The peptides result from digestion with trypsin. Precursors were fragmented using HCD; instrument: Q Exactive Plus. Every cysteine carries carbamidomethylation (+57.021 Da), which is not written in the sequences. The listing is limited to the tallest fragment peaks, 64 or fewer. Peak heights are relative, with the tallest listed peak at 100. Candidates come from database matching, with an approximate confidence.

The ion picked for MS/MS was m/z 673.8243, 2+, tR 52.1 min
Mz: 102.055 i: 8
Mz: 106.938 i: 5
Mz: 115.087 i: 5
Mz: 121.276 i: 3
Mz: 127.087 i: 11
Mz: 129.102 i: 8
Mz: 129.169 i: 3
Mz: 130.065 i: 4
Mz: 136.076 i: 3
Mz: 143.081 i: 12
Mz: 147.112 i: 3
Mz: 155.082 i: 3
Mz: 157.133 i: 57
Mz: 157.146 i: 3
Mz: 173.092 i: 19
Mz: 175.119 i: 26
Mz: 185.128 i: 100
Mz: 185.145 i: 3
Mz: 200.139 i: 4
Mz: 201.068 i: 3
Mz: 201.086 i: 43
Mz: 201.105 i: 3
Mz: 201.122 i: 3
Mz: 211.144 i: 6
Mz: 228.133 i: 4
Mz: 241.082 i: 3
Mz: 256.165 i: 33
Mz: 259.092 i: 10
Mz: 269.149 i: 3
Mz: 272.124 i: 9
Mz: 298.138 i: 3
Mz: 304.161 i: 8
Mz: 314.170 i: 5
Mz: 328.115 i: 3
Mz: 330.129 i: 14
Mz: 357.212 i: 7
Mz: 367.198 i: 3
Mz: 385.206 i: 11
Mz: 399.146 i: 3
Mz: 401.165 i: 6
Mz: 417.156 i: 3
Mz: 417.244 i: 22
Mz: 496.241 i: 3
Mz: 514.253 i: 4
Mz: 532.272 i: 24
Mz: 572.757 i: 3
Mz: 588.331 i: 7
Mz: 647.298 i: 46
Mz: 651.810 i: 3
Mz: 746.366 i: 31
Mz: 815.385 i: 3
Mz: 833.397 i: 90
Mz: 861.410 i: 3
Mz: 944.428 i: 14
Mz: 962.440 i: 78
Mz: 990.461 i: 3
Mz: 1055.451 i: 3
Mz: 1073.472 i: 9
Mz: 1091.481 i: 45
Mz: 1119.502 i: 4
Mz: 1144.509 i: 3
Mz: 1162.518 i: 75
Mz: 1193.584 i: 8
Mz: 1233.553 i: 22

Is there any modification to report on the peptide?
No, nothing to report.

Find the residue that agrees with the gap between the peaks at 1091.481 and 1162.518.
Gap of 71.037 observed, consistent with residue mass 71.037 for alanine (A).

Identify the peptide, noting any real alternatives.
LAAEESVDDIER - almost certain

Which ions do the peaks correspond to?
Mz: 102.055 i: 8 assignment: imm. E
Mz: 106.938 i: 5 assignment: ?
Mz: 115.087 i: 5 assignment: internal AA-CO
Mz: 121.276 i: 3 assignment: ?
Mz: 127.087 i: 11 assignment: ?
Mz: 129.102 i: 8 assignment: ?
Mz: 129.169 i: 3 assignment: ?
Mz: 130.065 i: 4 assignment: ?
Mz: 136.076 i: 3 assignment: ?
Mz: 143.081 i: 12 assignment: internal AA
Mz: 147.112 i: 3 assignment: ?
Mz: 155.082 i: 3 assignment: ?
Mz: 157.133 i: 57 assignment: a2
Mz: 157.146 i: 3 assignment: ?
Mz: 173.092 i: 19 assignment: internal AE-CO
Mz: 175.119 i: 26 assignment: y1
Mz: 185.128 i: 100 assignment: b2
Mz: 185.145 i: 3 assignment: ?
Mz: 200.139 i: 4 assignment: ?
Mz: 201.068 i: 3 assignment: ?
Mz: 201.086 i: 43 assignment: internal AE
Mz: 201.105 i: 3 assignment: ?
Mz: 201.122 i: 3 assignment: ?
Mz: 211.144 i: 6 assignment: ?
Mz: 228.133 i: 4 assignment: ?
Mz: 241.082 i: 3 assignment: internal EE-H2O
Mz: 256.165 i: 33 assignment: b3
Mz: 259.092 i: 10 assignment: internal EE
Mz: 269.149 i: 3 assignment: ?
Mz: 272.124 i: 9 assignment: internal AAE
Mz: 298.138 i: 3 assignment: ?
Mz: 304.161 i: 8 assignment: y2
Mz: 314.170 i: 5 assignment: ?
Mz: 328.115 i: 3 assignment: ?
Mz: 330.129 i: 14 assignment: internal AEE
Mz: 357.212 i: 7 assignment: a4
Mz: 367.198 i: 3 assignment: b4-H2O
Mz: 385.206 i: 11 assignment: b4
Mz: 399.146 i: 3 assignment: ?
Mz: 401.165 i: 6 assignment: internal AAEE
Mz: 417.156 i: 3 assignment: ?
Mz: 417.244 i: 22 assignment: y3
Mz: 496.241 i: 3 assignment: b5-H2O
Mz: 514.253 i: 4 assignment: b5
Mz: 532.272 i: 24 assignment: y4
Mz: 572.757 i: 3 assignment: y10-H2O++
Mz: 588.331 i: 7 assignment: ?
Mz: 647.298 i: 46 assignment: y5
Mz: 651.810 i: 3 assignment: ?
Mz: 746.366 i: 31 assignment: y6
Mz: 815.385 i: 3 assignment: ?
Mz: 833.397 i: 90 assignment: y7
Mz: 861.410 i: 3 assignment: ?
Mz: 944.428 i: 14 assignment: y8-H2O
Mz: 962.440 i: 78 assignment: y8
Mz: 990.461 i: 3 assignment: ?
Mz: 1055.451 i: 3 assignment: ?
Mz: 1073.472 i: 9 assignment: y9-H2O
Mz: 1091.481 i: 45 assignment: y9
Mz: 1119.502 i: 4 assignment: ?
Mz: 1144.509 i: 3 assignment: y10-H2O
Mz: 1162.518 i: 75 assignment: y10
Mz: 1193.584 i: 8 assignment: ?
Mz: 1233.553 i: 22 assignment: y11

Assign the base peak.
Peak at m/z 185.128, assigned b2: the first 2 residues (LA), charge 1+.

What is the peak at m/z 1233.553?
The ion observed at m/z 1233.553 is y11. It represents the last 11 residues (AAEESVDDIER), charge 1+.